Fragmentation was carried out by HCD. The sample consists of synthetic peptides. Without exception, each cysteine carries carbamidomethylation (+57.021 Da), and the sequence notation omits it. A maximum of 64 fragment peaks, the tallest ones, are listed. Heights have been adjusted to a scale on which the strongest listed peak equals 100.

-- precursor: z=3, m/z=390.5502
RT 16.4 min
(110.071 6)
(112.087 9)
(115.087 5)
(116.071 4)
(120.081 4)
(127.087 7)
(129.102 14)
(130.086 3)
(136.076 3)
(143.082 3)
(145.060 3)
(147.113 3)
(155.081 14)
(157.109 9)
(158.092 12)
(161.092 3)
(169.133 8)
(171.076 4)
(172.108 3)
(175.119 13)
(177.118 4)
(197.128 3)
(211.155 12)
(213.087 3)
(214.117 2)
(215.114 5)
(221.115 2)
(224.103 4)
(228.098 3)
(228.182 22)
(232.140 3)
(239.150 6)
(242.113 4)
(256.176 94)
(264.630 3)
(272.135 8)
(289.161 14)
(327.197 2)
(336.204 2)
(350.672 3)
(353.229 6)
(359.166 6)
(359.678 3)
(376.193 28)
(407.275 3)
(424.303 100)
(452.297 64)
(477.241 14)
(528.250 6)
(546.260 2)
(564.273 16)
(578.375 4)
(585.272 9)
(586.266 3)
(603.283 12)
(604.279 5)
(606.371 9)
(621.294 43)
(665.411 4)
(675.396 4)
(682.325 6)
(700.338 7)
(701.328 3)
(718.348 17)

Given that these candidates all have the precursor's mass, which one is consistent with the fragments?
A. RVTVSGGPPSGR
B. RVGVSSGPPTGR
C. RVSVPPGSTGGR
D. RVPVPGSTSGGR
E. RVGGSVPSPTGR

Choose D, RVPVPGSTSGGR. Matched b and y ion counts: 3 for A, 3 for B, 6 for C, 14 for D and 3 for E.

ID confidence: secure, 99%
Fragment annotation: 175.119 -> y1 | 232.140 -> y2 | 289.161 -> y3 | 376.193 -> y4 | 477.241 -> y5 | 564.273 -> y6 | 621.294 -> y7 | 718.348 -> y8 | 359.678 -> y8^2+ | 256.176 -> b2 | 353.229 -> b3 | 177.118 -> b3^2+ | 452.297 -> b4 | 606.371 -> b6 | 157.109 -> y1-H2O | 158.092 -> y1-NH3 | 215.114 -> y2-NH3 | 272.135 -> y3-NH3 | 359.166 -> y4-NH3 | 546.260 -> y6-H2O | 603.283 -> y7-H2O | 700.338 -> y8-H2O | 350.672 -> y8-H2O^2+ | 239.150 -> b2-NH3 | 120.081 -> b2-NH3^2+ | 336.204 -> b3-NH3 | 675.396 -> b7-H2O | 228.182 -> a2 | 424.303 -> a4 | 578.375 -> a6 | 127.087 -> internal-PG-CO | 145.060 -> internal-GS | 155.081 -> internal-PG | 169.133 -> internal-VP-CO | 197.128 -> internal-VP | 224.103 -> internal-PGS-H2O | 242.113 -> internal-PGS | 112.087 -> immonium R-NH3